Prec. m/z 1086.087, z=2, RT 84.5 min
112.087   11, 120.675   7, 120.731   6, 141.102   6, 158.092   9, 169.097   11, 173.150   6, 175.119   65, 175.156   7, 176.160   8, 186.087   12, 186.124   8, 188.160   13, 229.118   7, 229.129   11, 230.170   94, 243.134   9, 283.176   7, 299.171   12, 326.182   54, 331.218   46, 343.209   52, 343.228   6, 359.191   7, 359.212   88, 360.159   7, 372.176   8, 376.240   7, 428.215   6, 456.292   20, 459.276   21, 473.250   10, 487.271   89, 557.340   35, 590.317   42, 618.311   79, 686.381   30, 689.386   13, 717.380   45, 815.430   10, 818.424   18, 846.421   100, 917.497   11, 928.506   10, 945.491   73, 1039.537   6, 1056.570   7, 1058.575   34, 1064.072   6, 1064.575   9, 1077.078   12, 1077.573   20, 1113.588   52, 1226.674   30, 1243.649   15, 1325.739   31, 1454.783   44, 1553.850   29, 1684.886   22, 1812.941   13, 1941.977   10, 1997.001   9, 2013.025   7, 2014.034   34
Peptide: (tmt)-EQMVEVIGQLEETLPAR
Confidence: near certain
Chemical formula: C91[13C]4H160N23[15N]O31S
Theoretical neutral mass: 2170.1507 Da
Cleavages seen: 15 of 16
Order not fixed by the main ion series: P15-A16
Annotation:
* 846.421 = b5
* 230.170 = intact tag
* 487.271 = b2
* 359.212 = b1
* 618.311 = b3
* 945.491 = b6
* 175.119 = y1
* 326.182 = y3-NH3
* 1113.588 = y10
* 343.209 = y3
* 331.218 = a1
* 717.380 = b4
* 1454.783 = y13
* 590.317 = a3
* 557.340 = y5
* 1058.575 = b7
* 1325.739 = y12
* 686.381 = y6
* 1226.674 = y11
* 1553.850 = y14
* 1684.886 = y15
* 459.276 = a2
* 1077.573 = p-NH3(2+)
* 456.292 = y4
* 818.424 = a5
* 1243.649 = b9
* 689.386 = a4
* 1812.941 = y16
* 299.171 = internal IGQ
* 186.087 = internal GQ
* 1077.078 = p-H2O(2+)
* 917.497 = a6
* 229.129 = y2-NH3
* 112.087 = immonium R-NH3
* 169.097 = internal PA
* 928.506 = y8
* 815.430 = y7
* 158.092 = y1-NH3
* 243.134 = internal LE
* 372.176 = internal LEE
* 229.118 = internal VE
* 1056.570 = y9
* 360.159 = internal MVE
* 1039.537 = y9-NH3
* 428.215 = internal GQLE
* 141.102 = internal PA-CO

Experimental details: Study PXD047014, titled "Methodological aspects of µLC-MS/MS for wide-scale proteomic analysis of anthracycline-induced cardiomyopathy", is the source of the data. The sample originates from Oryctolagus cuniculus. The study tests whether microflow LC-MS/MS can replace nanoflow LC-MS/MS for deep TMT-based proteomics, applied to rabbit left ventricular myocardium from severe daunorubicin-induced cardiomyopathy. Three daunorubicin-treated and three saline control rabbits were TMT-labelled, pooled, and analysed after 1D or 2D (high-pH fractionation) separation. Experimental condition: strain: New Zealand White; material: left ventricular myocardium; tmt channels: daunorubicin-treated and saline control, 3 animals each. The protease used was trypsin. MS2 spectra: HCD, acquired on Q Exactive.